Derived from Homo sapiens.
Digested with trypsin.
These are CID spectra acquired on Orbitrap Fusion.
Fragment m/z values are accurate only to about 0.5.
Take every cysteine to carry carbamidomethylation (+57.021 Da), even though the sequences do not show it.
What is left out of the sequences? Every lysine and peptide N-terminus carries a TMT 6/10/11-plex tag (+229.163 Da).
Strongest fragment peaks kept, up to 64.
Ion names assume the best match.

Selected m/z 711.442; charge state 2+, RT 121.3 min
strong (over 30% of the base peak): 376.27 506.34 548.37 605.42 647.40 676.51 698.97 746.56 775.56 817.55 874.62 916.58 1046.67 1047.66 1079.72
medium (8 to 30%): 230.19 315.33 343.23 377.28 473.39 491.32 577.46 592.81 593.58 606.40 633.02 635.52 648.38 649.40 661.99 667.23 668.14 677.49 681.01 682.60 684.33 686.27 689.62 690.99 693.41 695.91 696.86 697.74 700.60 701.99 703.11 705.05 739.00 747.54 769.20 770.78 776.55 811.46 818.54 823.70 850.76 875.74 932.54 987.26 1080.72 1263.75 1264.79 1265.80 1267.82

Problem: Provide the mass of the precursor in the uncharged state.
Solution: 1420.869 Da, i.e. (m/z − 1.00728) × 2.

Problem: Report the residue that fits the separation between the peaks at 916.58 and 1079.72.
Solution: The match is tyrosine (Y): gap 163.14, residue mass 163.06.

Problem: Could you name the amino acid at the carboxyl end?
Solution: Lysine [K].

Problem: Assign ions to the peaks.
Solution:
a1 315.33
b1 343.23
y1 376.27
y1 M+1 377.28
y2-H2O 473.39
y2 491.32
b2 506.34
y3 548.37
a3 577.46
b3 605.42
b3 M+1 606.40
y4 647.40
y4 M+1 648.38
b4 676.51
b4 M+1 677.49
y5 746.56
y5 M+1 747.54
b5 775.56
b5 M+1 776.55
y6 817.55
y6 M+1 818.54
b6 874.62
b6 M+1 875.74
y7 916.58
b8 1046.67
b8 M+1 1047.66
y8 1079.72
y8 M+1 1080.72

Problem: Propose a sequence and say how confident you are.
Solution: LYVAVVGDK
Conf.: 99%
Alternatives: none close

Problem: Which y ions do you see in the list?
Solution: y1, y2, y3, y4, y5, y6, y7 and y8.